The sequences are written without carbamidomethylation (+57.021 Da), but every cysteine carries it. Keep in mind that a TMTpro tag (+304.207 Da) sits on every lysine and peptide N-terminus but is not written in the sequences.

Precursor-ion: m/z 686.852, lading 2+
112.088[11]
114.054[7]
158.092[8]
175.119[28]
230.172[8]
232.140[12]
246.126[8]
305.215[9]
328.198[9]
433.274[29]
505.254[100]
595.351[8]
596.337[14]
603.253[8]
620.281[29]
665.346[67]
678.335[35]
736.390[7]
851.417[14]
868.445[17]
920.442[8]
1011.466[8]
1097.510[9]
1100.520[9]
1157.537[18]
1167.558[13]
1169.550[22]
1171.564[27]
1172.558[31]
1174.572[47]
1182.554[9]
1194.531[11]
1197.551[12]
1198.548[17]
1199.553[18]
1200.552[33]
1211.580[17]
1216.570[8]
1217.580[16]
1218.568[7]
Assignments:
505.254 → y4
678.335 → prec-NH3(2+)
433.274 → b2
620.281 → y5
175.119 → y1
868.445 → b5
596.337 → b3
851.417 → b5-NH3
232.140 → y2
112.088 → R-NH3 immonium
328.198 → y3-NH3
305.215 → cleaved tag
603.253 → y5-NH3
158.092 → y1-NH3
1011.466 → y8
736.390 → b4-NH3
Best candidate: GAYR(+0.98)DCLGR (0.90)
Modified residues: citrullination on R4; Intensity explained: 44%; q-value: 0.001; Protein match: Plectin (PLEC, Q15149); Location: 725-733; Protein's organism: Homo sapiens; Precursor neutral mass: 1371.689 Da

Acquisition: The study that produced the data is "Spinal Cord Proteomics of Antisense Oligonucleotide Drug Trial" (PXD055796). Species: Homo sapiens. Sample conditions: run type: fraction series; material: spinal cord tissue; extract: high-pH reversed-phase peptide fraction; fraction: 55. Peptides were generated by digestion with trypsin. The fragmentation method was HCD, and the measurements were made on Orbitrap Astral.